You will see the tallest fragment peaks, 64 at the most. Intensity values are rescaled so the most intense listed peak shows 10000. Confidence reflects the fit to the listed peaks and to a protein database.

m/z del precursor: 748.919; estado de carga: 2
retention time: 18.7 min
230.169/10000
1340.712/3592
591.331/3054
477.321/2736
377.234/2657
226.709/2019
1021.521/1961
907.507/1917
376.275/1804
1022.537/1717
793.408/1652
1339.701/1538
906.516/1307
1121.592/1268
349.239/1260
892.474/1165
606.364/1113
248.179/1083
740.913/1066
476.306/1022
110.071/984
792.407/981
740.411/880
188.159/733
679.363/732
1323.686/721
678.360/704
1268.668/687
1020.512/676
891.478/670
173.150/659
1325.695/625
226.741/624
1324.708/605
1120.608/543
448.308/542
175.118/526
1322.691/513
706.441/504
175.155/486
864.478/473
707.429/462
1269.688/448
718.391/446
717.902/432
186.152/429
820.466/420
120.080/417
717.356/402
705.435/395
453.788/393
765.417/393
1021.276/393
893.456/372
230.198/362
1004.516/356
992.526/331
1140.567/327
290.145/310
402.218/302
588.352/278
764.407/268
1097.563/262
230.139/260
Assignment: (tmt)-FVDSNVETK(tmt) - secure, 99%
PTMs: a TMT 6/10/11-plex tag on the N-terminus and a TMT 6/10/11-plex tag on K9; Monoisotopic mass: 1495.8288 Da; Stretches of unproven order: none
Annotated peaks: {"F immonium": 120.08, "tag ion": 230.17, "a1": 349.24, "y1": 376.28, "b1": 377.23, "a2": 448.31, "b2": 476.31, "y2": 477.32, "y3-H2O": 588.35, "b3": 591.33, "y3": 606.36, "b4": 678.36, "y4": 705.44, "parent-NH3 2+": 740.41, "parent-NH3 2+ 13C": 740.91, "a5": 764.41, "b5": 792.41, "b6": 891.48, "y6": 906.52, "a7": 992.53, "y7-NH3": 1004.52, "b7": 1020.51, "y7": 1021.52, "y7 13C": 1022.54, "y8": 1120.61, "b8": 1121.59}

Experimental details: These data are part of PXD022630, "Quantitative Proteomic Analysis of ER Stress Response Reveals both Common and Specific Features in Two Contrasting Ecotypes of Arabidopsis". Derived from Arabidopsis thaliana. Recorded for this sample: material: whole seedlings. The protein sample was treated with trypsin for digestion. Measured on Q Exactive (HCD).